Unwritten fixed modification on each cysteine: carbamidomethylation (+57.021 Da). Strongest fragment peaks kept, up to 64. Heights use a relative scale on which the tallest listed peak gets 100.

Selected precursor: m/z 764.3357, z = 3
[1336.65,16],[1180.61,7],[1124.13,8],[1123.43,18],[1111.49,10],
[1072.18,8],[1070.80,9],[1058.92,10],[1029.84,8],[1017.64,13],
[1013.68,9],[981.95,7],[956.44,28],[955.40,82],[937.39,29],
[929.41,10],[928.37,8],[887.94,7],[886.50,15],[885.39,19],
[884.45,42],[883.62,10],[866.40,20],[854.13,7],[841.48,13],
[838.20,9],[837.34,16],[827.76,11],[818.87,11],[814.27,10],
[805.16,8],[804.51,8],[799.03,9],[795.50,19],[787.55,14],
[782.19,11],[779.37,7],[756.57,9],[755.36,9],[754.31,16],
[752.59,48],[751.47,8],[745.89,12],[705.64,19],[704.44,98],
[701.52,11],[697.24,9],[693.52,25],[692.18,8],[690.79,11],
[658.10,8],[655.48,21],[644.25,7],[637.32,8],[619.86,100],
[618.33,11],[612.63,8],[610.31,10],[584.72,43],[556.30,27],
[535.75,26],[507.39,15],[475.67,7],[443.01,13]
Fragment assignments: 814.27 y8 | 1111.49 y11 | 1336.65 y14 | 818.87 y18^2+ | 1017.64 y23^2+ | 884.45 b11 | 955.40 b12 | 1180.61 b15 | 1058.92 b25^2+ | 637.32 b8-H2O | 795.50 b10-H2O | 556.30 y11^2+ or a7 | 584.72 y12^2+ or b7 | 619.86 y14-H3PO4^2+ or y13^2+ | 655.48 b8 or y15-H3PO4^2+ | 956.44 b12 iso1
Proposed peptides:
1. EGAAALAASAAAPAGPEAS[Phospho]GDEGGGR	99%
Modifications: phosphorylation on S19
Formula: C89H144N29O40P
Error: -0.4 ppm
Backbone bonds with an ion: 7 of 25
Order not fixed by the main ion series: E1-A3, A4-A8, S9-A11, P13-G15, P16-A18, S19-G25

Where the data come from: Experimental condition: organism: Chlamydomonas reinhardtii; material: cells; genotype: wild type; medium: photoautotrophic, nitrogen-deficient, air with 5% CO2. Enzyme used for proteolysis: trypsin. What were the spectra measured on? LTQ Orbitrap. Fragment m/z values are accurate only to about 0.5.